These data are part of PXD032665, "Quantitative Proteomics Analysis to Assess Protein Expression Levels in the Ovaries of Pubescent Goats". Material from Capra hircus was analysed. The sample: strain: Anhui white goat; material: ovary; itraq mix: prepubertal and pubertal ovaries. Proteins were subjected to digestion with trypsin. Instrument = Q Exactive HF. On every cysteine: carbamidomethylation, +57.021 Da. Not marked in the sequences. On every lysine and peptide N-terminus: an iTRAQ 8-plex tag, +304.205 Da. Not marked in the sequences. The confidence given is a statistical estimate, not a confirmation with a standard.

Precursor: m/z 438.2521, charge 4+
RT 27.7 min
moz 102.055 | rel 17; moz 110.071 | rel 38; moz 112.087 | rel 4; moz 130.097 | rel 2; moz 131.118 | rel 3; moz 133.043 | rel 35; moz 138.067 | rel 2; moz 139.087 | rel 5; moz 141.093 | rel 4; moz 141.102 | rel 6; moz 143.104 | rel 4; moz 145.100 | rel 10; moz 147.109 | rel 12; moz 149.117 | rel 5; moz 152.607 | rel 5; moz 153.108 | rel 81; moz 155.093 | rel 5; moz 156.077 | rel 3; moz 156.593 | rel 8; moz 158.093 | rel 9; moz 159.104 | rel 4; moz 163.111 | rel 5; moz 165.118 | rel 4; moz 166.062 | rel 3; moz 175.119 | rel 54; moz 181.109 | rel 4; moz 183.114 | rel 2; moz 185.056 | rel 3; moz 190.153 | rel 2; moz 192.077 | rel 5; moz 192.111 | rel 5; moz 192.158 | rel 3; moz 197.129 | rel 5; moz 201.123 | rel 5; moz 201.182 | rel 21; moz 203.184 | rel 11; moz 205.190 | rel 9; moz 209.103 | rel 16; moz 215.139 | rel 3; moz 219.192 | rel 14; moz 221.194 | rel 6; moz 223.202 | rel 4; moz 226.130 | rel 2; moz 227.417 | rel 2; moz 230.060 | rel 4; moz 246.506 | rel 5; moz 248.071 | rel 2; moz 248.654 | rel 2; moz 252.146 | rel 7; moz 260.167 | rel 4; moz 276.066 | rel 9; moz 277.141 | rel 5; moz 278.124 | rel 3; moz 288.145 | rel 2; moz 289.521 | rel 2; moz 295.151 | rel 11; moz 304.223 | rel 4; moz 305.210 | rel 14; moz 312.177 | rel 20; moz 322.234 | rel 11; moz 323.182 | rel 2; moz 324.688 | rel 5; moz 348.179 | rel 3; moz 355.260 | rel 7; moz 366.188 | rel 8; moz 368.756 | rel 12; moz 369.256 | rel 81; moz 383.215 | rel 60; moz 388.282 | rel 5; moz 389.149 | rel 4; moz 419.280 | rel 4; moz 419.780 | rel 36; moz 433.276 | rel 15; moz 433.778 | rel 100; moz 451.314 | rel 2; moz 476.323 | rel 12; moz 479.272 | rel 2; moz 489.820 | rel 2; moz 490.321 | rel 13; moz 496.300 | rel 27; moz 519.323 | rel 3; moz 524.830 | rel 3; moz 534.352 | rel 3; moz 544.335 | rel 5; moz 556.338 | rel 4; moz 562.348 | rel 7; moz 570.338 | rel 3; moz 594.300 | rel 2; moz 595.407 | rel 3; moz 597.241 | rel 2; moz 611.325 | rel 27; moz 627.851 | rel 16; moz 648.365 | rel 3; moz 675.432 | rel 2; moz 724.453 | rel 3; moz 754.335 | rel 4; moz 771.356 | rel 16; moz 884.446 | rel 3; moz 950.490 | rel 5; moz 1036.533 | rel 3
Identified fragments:
m/z 102.055: immonium E
m/z 110.071: immonium H
m/z 112.087: immonium R-NH3
m/z 133.043: immonium C(cam)
m/z 156.593: y2^2
m/z 158.093: y1-NH3
m/z 175.119: y1
m/z 181.109: int. AH-CO
m/z 192.111: y3^2
m/z 209.103: int. AH
m/z 248.071: int. CD-CO
m/z 248.654: y4^2
m/z 276.066: int. CD
m/z 295.151: y2-NH3
m/z 312.177: y2
m/z 366.188: y3-NH3
m/z 369.256: b1^2
m/z 383.215: y3
m/z 389.149: int. LCD
m/z 433.778: b2^2
m/z 479.272: y4-NH3
m/z 490.321: b3^2
m/z 496.300: y4
m/z 570.338: b4^2
m/z 594.300: y5-NH3
m/z 611.325: y5
m/z 627.851: b5^2
m/z 754.335: y6-NH3
m/z 771.356: y6
m/z 884.446: y7
Best hit: KELCDIAHR - 0.99
Formula: C61[13C]14H128N22[15N]2O21S
Calculated monoisotopic mass: 1748.9817 Da
Mass error: -1.4 ppm
Intensity explained: 56%
Bonds covered: 8 of 8
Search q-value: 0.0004
Protein match: Fructose-bisphosphate aldolase (ALDOA, A0A8C2S6R2)
Protein's organism: Capra hircus
Order not shown by the fragments: none